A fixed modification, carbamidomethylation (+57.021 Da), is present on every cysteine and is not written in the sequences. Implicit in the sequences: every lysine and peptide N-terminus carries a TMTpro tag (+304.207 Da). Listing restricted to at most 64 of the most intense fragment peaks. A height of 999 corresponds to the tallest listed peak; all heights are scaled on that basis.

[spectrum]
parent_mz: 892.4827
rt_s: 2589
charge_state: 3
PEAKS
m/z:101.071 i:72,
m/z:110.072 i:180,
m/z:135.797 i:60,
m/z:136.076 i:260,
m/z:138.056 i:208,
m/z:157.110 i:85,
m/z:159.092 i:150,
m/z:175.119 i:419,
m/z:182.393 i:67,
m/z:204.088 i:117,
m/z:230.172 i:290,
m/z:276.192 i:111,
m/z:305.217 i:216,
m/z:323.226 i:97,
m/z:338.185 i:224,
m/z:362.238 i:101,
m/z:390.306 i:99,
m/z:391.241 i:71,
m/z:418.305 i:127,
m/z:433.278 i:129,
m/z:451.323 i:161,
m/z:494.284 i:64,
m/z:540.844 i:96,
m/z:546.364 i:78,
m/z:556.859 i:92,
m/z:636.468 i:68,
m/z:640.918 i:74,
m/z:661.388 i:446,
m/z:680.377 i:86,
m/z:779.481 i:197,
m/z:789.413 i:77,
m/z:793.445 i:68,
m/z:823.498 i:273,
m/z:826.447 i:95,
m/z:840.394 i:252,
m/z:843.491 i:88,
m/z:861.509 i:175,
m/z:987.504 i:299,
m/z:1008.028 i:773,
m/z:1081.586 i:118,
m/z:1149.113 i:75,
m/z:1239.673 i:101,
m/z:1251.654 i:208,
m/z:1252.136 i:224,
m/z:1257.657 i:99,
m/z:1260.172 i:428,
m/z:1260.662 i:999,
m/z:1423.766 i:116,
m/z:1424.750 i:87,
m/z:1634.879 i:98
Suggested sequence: GALDLSYGPGPSLRPQNVTSWR - 90%
Formula: C113[13C]7H188N32[15N]2O35 | Intensity explained: 44% | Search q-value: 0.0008 | Organism: Mus musculus | Order not fixed by the main ion series: L5-S6, P9-R14, P15-W21
Assigned peaks: 101.071 (imm Q) | 136.076 (imm Y) | 157.110 (y1-H2O+) | 159.092 (imm W) | 175.119 (y1+) | 305.217 (whole tag) | 362.238 (b1+) | 433.278 (b2+) | 546.364 (b3+) | 661.388 (b4+) | 789.413 (y14-NH3++) | 826.447 (y15++) | 843.491 (b6-H2O+) | 861.509 (b6+) | 987.504 (y8+) | 1008.028 (y18++) | 1081.586 (b8+) | 1149.113 (b20-H2O++) | 1239.673 (y10-NH3+) | 1423.766 (y12-NH3+) | 1634.879 (y15-NH3+)

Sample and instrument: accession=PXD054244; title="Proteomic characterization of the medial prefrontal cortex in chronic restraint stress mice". The sample under study is from Mus musculus. Sample conditions: material: medial prefrontal cortex. Proteolysis: trypsin. Instrument of acquisition: Orbitrap Fusion Lumos.